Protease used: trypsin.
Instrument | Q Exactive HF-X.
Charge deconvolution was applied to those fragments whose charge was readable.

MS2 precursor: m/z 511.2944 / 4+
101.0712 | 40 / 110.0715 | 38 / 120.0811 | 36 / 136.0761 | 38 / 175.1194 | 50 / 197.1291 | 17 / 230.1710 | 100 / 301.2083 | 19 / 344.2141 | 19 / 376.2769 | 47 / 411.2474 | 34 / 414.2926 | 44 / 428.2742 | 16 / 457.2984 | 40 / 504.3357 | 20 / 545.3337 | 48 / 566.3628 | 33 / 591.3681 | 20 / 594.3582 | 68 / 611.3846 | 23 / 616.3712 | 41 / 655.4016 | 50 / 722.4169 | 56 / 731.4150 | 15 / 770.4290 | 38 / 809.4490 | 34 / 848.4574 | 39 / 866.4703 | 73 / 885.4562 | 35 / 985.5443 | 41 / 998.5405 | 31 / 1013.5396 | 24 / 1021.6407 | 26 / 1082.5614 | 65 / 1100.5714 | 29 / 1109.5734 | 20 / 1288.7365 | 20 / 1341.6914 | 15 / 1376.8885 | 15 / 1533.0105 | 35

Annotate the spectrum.
y1 +K[TMT6plex] 376.2769; y2 +Q 504.3357; y3 +S 591.3681; b1 +[TMT6plex]-A 301.2083; b2 +L 414.2926; b3 +M 545.3337; b4 +A 616.3712; b8 1288.7365; immonium Q 101.0712; immonium Y 136.0761; intact tag 230.1710

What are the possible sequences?
[TMT6plex]-ALMAAEDK[TMT6plex]YSQK[TMT6plex] (very strong)